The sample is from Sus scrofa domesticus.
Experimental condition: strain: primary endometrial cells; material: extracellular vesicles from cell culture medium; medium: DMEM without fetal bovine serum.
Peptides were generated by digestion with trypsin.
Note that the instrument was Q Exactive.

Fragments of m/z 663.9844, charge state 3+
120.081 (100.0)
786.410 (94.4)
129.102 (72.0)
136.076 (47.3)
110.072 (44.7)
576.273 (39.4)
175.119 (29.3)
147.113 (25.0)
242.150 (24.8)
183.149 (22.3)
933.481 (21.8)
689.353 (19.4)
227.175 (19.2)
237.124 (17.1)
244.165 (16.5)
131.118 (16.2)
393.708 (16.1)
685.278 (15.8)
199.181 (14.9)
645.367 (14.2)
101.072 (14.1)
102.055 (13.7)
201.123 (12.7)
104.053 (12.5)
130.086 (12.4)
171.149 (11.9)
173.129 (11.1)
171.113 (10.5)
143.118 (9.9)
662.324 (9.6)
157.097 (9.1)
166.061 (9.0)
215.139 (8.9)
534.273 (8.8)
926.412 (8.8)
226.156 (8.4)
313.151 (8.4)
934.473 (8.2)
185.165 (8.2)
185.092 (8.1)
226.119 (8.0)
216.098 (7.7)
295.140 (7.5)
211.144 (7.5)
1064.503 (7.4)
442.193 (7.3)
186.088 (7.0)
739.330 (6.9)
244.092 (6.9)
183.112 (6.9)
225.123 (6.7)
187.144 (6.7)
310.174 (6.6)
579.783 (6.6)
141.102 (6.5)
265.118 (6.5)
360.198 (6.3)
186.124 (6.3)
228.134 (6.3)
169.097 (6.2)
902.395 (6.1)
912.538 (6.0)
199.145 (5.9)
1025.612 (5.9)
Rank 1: LQPSQENEMFPISENAR (prob. 99%)
Chemical formula: C84H132N24O30S
Precursor error: +2.6 ppm
Share of listed intensity explained: 44%
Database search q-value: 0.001
Observed mass: 1988.931 Da
Order not shown by the fragments: L1-Q2, P3-E8, S13-E14, N15-A16
Peak labels: 101.072 [Q immonium], 102.055 [E immonium], 104.053 [M immonium], 120.081 [F immonium], 175.119 [y1], 225.123 [b2-NH3], 242.150 [b2], 295.140 [int. QPS-H2O], 313.151 [int. QPS], 360.198 [y3], 393.708 [y7²⁺], 442.193 [int. PSQE], 576.273 [y5], 685.278 [int. PSQENE], 689.353 [y6], 786.410 [y7], 926.412 [b8], 933.481 [y8], 1064.503 [y9]